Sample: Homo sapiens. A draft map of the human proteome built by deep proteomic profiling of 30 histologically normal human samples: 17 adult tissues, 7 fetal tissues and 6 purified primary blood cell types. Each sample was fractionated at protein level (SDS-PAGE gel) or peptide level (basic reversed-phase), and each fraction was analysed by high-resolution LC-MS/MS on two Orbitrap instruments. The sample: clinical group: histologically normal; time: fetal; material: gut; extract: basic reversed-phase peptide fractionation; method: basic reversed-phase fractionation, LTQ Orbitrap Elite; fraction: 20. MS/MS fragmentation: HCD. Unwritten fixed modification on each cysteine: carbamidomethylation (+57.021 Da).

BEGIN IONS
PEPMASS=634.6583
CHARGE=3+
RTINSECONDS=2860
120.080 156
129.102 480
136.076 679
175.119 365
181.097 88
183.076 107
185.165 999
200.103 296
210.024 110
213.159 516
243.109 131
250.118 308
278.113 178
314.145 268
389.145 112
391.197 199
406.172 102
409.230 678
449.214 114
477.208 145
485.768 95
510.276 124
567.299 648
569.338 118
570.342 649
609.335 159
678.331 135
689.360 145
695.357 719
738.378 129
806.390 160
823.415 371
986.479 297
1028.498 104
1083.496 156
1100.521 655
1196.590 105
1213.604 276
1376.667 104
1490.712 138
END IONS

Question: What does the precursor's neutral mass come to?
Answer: The calculation (m/z − 1.00728) × 3 returns 1900.953 Da.

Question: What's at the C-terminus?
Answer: Arginine, R.

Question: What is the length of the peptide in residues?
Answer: Length: 16 residues.

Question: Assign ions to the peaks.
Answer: 175.119 is y1 +R, 409.230 is y3 +PH, 510.276 is y4 +T, 567.299 is y5 +G, 695.357 is y6 +Q, 823.415 is y7 +Q, 986.479 is y8 +Y, 1100.521 is y9 +N, 1213.604 is y10 +I, 1376.667 is y11 +Y, 1490.712 is y12 +N, 213.159 is b2 +LV, 689.360 is b6, 678.331 is y6-NH3, 806.390 is y7-NH3, 1083.496 is y9-NH3, 185.165 is a2, 200.103 is AQ internal, 243.109 is QN internal, 250.118 is NY-CO internal, 278.113 is NY internal, 314.145 is AQN internal, 391.197 is NYI internal, 406.172 is QNY internal, 477.208 is AQNY internal, 136.076 is immonium Y

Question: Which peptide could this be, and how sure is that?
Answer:
* LVAQNYINYQQGTPHR (99%)

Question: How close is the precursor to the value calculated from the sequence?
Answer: m/z calculated: 634.6587. Resulting error: -0.7 ppm.

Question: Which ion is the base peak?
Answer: The peak at m/z 185.165 comes from a2, that is, the first 2 residues (LV), charge 1+, minus CO.

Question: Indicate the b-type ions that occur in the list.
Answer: b2 and b6.

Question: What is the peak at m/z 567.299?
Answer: m/z 567.299 is y5: the last 5 residues (GTPHR), charge 1+.